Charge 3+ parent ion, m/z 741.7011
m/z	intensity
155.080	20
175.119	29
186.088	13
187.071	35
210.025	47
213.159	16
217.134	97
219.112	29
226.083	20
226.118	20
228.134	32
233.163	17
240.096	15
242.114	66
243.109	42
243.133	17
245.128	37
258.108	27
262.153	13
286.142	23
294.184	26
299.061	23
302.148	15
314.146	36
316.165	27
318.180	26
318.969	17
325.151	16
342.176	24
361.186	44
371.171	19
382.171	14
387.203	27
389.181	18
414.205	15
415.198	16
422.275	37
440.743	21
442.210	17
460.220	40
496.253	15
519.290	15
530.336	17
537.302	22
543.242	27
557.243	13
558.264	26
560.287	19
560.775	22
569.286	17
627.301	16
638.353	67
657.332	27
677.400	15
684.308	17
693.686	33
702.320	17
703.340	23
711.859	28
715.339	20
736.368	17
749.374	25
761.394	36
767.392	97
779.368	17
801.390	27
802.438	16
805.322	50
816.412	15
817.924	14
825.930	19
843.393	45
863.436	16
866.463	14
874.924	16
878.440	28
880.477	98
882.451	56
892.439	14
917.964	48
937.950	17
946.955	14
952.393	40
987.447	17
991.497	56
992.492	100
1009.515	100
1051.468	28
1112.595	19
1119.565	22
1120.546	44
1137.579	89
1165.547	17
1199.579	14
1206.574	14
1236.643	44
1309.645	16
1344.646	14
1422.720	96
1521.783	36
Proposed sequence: SGPFANQVGEVQEIETDKFK (prob. 0.99)
Chemical formula: C98H151N25O34
Calculated monoisotopic mass: 2222.0855 Da
Source protein: Transcription termination/antitermination protein NusG (nusG, P0A095)
Location: 139-158
Measured neutral mass: 2222.081 Da
Stretches of unproven order: S1-G2, N6-Q7, G9-E10, F19-K20
Ions assigned:
* 1009.515 = y8
* 992.492 = y8-NH3
* 880.477 = y7
* 217.134 = internal-PF-CO
* 767.392 = y6
* 1422.720 = y12
* 1137.579 = y9
* 638.353 = y5
* 242.114 = b3
* 991.497 = y17++
* 882.451 = y15++
* 917.964 = y16++
* 1236.643 = y10
* 361.186 = a4
* 1120.546 = y9-NH3
* 243.109 = internal-NQ
* 460.220 = b5
* 245.128 = internal-PF
* 422.275 = y3
* 761.394 = y13++
* 314.146 = internal-ANQ
* 1521.783 = y13
* 187.071 = internal-GE
* 693.686 = y18+++
* 228.134 = internal-QV
* 219.112 = internal-FA
* 711.859 = y12++
* 657.332 = internal-PFANQV
* 258.108 = internal-QE
* 316.165 = internal-PFA
* 801.390 = b8
* 294.184 = y2
* 558.264 = internal-PFANQ
* 749.374 = y6-H2O
* 342.176 = internal-NQV
* 703.340 = y12-NH3++
* 286.142 = internal-VGE
* 560.775 = y9-NH3++
* 1119.565 = y9-H2O
* 537.302 = y4
* 440.743 = y7++
* 155.080 = internal-GP
* 560.287 = y9-H2O++
* 371.171 = b4-H2O
* 389.181 = b4
* 442.210 = b5-H2O
* 569.286 = y9++
* 702.320 = b7
* 243.133 = internal-EI
* 987.447 = b10
* 684.308 = b7-H2O
* 496.253 = y8-H2O++
* 816.412 = y14-H2O++
* 519.290 = y4-H2O
* 240.096 = internal-QE-H2O
* 302.148 = internal-GPF
* 186.088 = internal-AN
* 557.243 = b6-NH3

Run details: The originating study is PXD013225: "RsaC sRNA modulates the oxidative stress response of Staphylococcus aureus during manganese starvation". The sample originates from Staphylococcus aureus. Protein cleavage by trypsin.